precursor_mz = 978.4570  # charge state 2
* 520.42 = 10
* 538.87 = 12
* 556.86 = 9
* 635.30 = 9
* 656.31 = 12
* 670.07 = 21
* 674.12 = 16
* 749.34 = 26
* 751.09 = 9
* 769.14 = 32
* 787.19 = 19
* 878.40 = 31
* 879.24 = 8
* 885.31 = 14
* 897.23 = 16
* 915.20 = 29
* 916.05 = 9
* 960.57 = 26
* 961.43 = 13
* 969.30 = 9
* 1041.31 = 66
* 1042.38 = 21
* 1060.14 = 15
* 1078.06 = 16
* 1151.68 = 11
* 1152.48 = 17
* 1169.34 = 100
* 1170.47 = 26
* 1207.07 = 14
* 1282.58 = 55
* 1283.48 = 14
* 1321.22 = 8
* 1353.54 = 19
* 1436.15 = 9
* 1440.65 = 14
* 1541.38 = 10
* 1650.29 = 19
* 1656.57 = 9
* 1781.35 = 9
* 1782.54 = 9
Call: VSIDTSAIQYENDDVMR
Posterior probability: 0.99
Could also be: none close
Calculated mass: 1954.8942 Da; Precursor error: +2.7 ppm; Intensity explained: 71%; Cleavages seen: 11 of 16; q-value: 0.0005
Fragment annotation:
* 520.42 = 10 "?"
* 538.87 = 12 "?"
* 556.86 = 9 "?"
* 635.30 = 9 "y5+"
* 656.31 = 12 "b7-H2O+"
* 670.07 = 21 "?"
* 674.12 = 16 "b7+"
* 749.34 = 26 "y6+"
* 751.09 = 9 "?"
* 769.14 = 32 "b8-H2O+"
* 787.19 = 19 "b8+"
* 878.40 = 31 "y7+"
* 879.24 = 8 "y7+ isotope"
* 885.31 = 14 "y15++"
* 897.23 = 16 "b9-H2O+"
* 915.20 = 29 "b9+"
* 916.05 = 9 "b9+ isotope"
* 960.57 = 26 "?"
* 961.43 = 13 "?"
* 969.30 = 9 "parent-H2O++"
* 1041.31 = 66 "y8+"
* 1042.38 = 21 "y8+ isotope"
* 1060.14 = 15 "?"
* 1078.06 = 16 "?"
* 1151.68 = 11 "?"
* 1152.48 = 17 "?"
* 1169.34 = 100 "y9+"
* 1170.47 = 26 "y9+ isotope"
* 1207.07 = 14 "?"
* 1282.58 = 55 "y10+"
* 1283.48 = 14 "y10+ isotope"
* 1321.22 = 8 "?"
* 1353.54 = 19 "y11+"
* 1436.15 = 9 "?"
* 1440.65 = 14 "y12+"
* 1541.38 = 10 "y13+"
* 1650.29 = 19 "?"
* 1656.57 = 9 "y14+"
* 1781.35 = 9 "?"
* 1782.54 = 9 "?"

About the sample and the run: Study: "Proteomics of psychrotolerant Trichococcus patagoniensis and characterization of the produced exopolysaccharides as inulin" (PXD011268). Sample organism: Trichococcus patagoniensis. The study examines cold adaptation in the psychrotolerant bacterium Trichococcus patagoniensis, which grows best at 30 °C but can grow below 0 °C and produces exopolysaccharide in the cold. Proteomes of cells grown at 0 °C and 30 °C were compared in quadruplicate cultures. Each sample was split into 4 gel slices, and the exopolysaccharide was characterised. Cells lysed by French press; 40 µg protein run briefly on SDS gel, Coomassie stained, reduced and carbamidomethylated, cut into 4 slices, in-gel trypsin digestion; nanoLC–LTQ-Orbitrap XL MS/MS. Sample details: strain: DSM 18806T; material: cells; treatment: growth at 30 °C; extract: French press lysate, in-gel tryptic digest; fraction: gel slice a. Proteolysis was carried out with trypsin. Ion dissociation was performed by CID. Fragment masses are of low resolution, good to about 0.5 m/z.